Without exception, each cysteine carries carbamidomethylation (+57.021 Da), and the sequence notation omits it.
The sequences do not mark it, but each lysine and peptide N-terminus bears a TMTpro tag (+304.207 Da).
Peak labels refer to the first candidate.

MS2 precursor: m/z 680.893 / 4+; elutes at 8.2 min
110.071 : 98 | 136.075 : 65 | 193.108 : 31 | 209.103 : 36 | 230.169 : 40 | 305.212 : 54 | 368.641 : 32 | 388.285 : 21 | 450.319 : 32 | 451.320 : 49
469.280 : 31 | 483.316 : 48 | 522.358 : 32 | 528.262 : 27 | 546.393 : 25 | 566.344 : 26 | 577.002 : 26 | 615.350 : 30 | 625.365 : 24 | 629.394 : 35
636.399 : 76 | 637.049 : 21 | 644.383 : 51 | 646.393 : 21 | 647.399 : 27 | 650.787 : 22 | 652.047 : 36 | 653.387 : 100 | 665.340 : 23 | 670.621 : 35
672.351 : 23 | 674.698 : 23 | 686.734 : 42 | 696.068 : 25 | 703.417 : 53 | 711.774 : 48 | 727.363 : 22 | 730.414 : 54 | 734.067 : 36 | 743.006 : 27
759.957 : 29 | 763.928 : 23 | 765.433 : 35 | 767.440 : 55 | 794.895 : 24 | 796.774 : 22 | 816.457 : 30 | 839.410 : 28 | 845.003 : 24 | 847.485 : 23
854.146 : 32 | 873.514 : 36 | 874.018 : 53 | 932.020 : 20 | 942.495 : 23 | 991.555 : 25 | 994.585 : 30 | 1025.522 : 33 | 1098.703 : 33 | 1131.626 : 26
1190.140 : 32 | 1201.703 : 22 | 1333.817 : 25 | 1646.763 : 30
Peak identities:
| m/z | ion |
|---|---|
| 653.387 | b6^2+ |
| 110.071 | immonium H |
| 636.399 | y3 |
| 767.440 | y4 |
| 305.212 | cleaved tag |
| 874.018 | b10^2+ isotope |
| 644.383 | b6-H2O^2+ |
| 451.320 | y1 |
| 483.316 | b3^2+ |
| 873.514 | b10^2+ |
| 652.047 | b12^3+ |
| 522.358 | y2 |
Candidates:
* DLKPENVLLDAHMNAK	firm, 99%
Formula: C102[13C]21H205N25[15N]6O34S | Calculated mass: 2719.5513 Da | Share of listed intensity explained: 31% | Backbone bonds with an ion: 7 of 15 | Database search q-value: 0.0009

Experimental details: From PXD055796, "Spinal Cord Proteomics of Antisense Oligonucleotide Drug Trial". The sample was taken from Homo sapiens. Post-mortem spinal cord tissue from C9orf72 ALS patients treated with the antisense oligonucleotide BIIB078, untreated C9orf72 ALS cases and controls was profiled by global proteomics to assess target engagement and proteome changes. Samples were TMT-multiplexed in two batches, each fractionated offline by high-pH reversed-phase chromatography. The enzyme used for digestion was trypsin. Instrument and fragmentation method: Orbitrap Astral, HCD.